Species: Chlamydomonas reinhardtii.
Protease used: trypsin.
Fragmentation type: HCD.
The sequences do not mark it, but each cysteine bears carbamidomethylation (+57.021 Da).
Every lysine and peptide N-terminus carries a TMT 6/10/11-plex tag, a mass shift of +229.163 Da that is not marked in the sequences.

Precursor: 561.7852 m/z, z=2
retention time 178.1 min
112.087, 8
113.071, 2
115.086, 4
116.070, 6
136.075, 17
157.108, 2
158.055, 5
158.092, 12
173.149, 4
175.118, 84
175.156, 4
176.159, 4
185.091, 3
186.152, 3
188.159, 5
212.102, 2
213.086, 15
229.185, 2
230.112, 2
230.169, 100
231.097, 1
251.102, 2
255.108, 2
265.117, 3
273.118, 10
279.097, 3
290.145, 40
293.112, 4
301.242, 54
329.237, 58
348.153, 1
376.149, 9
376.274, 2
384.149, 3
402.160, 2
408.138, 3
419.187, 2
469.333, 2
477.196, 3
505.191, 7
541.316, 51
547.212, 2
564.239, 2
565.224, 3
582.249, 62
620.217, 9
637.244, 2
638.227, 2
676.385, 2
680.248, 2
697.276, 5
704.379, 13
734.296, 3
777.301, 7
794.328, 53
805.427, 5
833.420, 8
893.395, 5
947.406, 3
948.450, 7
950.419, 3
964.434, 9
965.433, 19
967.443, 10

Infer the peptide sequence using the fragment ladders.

With m/z 561.7852 and charge 2+, the precursor has a neutral mass of 1121.556 Da.

Take water plus a proton (19.018) as the start and read the y series from the C-terminus:
y1 175.118: +156.100 = R
y2 290.145: +115.027 = D
y3 419.187: +129.042 = E
y4 582.249: +163.062 = Y
y5 697.276: +115.027 = D
y6 794.328: +97.052 = P
Last y ion to MH+: 328.24 = V with the terminal +229.16

b ladder (N-terminus first), start = proton (1.007):
b1 329.237: +328.230 = V with the terminal +229.16
b3 541.316: +212.079 = a gap that could be D + P
b4 704.379: +163.063 = Y
b5 833.420: +129.041 = E
b6 948.450: +115.030 = D
MH+ - H2O - last b ion: 156.10 = R

Answer: the peptide is VPDYEDR, with calculated mass 1121.556 Da.

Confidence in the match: near certain
Peak labels:
112.087 → Imm-R-17
136.075 → Imm-Y
157.108 → y1-18
158.092 → y1-17
175.118 → y1
185.091 → int(PD-28)
213.086 → int(PD)
230.169 → whole tag
251.102 → int(DY-28)
265.117 → int(YE-28)
273.118 → y2-17
279.097 → int(DY)
290.145 → y2
293.112 → int(YE)
301.242 → a1
329.237 → b1
376.149 → int(PDY)
402.160 → y3-17
408.138 → int(DYE)
419.187 → y3
505.191 → int(PDYE)
541.316 → b3
564.239 → y4-18
565.224 → y4-17
582.249 → y4
620.217 → int(PDYED)
676.385 → a4
680.248 → y5-17
697.276 → y5
704.379 → b4
777.301 → y6-17
794.328 → y6
805.427 → a5
833.420 → b5
948.450 → b6